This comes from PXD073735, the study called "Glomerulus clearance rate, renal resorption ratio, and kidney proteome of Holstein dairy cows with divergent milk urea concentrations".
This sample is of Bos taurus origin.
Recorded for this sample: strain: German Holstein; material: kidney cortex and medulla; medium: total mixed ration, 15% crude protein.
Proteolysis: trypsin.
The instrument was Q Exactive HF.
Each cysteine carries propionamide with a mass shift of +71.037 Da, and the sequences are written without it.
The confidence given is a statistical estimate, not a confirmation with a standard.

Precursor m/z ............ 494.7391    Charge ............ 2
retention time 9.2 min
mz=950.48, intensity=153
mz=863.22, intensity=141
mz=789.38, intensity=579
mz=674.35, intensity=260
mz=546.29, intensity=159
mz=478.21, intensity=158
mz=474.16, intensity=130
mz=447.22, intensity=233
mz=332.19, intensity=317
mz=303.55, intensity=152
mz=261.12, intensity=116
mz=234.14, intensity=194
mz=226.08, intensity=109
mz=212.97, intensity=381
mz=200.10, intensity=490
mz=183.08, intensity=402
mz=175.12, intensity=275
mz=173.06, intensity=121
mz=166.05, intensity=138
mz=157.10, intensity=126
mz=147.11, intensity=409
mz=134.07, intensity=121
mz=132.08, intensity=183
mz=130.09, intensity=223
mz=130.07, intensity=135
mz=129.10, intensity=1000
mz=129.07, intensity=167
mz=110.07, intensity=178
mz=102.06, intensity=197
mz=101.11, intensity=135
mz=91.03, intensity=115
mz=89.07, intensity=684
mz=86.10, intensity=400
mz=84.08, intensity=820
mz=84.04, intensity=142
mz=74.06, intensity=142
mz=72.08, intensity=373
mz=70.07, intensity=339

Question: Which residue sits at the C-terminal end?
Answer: K = lysine.

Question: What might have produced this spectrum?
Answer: AQDGAVDGGAK
Est. probability: 99%

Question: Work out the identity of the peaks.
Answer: y(1) (147.11), y(4) (332.19), y(5) (447.22), y(6) (546.29), y(8) (674.35), y(9) (789.38), b(2) (200.10), y(1)-H2O (129.10), y(1)-NH3 (130.09), b(2)-NH3 (183.08), imm V (72.08), imm Q-NH3 (84.04), imm K-NH3 (84.08), imm K (101.11)

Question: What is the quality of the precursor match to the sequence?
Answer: The calculated m/z equals 494.7383; accordingly, the error equals +1.5 ppm.

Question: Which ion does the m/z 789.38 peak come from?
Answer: It is y(9) at m/z 789.38: the last 9 residues (DGAVDGGAK), charge 1+.